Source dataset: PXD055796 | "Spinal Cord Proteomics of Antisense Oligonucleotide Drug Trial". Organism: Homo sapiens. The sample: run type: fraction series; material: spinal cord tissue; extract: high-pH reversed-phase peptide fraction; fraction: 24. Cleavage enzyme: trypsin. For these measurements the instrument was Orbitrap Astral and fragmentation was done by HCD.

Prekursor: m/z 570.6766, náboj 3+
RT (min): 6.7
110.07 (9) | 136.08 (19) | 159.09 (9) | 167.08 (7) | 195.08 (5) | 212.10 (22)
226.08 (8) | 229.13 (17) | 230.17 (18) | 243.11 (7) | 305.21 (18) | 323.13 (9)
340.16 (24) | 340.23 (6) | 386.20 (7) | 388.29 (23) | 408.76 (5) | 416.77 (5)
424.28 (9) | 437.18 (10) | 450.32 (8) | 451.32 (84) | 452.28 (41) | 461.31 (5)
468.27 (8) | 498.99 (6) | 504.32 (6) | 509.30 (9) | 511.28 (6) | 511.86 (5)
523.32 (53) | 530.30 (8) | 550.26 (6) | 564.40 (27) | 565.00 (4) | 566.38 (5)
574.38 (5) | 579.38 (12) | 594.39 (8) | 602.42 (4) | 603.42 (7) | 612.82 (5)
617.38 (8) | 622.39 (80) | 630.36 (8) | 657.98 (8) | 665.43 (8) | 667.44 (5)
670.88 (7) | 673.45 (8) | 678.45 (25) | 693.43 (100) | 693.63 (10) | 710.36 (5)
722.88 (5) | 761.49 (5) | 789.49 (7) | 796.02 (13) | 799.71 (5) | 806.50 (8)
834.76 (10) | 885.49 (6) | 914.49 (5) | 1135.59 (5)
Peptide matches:
- [TMTpro]-FAVAPNQNLK[TMTpro] | very high
Modified residues: a TMTpro tag on the N-terminus and a TMTpro tag on K10 | Calculated monoisotopic mass: 1709.0121 Da | Precursor error: -2.4 ppm | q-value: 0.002 | Protein match: Collagen alpha-2(VI) chain (COL6A2, P12110) | Protein positions: 188-197 | Protein's organism: Homo sapiens | Termini: one end was not made by the enzyme | Order taken from the database: P5-N6
Labelled peaks: 212.10 internal PN | 243.11 internal NQ | 305.21 whole tag | 340.16 internal PNQ | 424.28 a1 | 451.32 y1 | 452.28 b1 | 509.30 y6++ | 523.32 b2 | 564.40 y2 | 565.00 p-NH3+++ | 594.39 a3 | 622.39 b3 | 665.43 a4 | 678.45 y3 | 693.43 b4 | 806.50 y4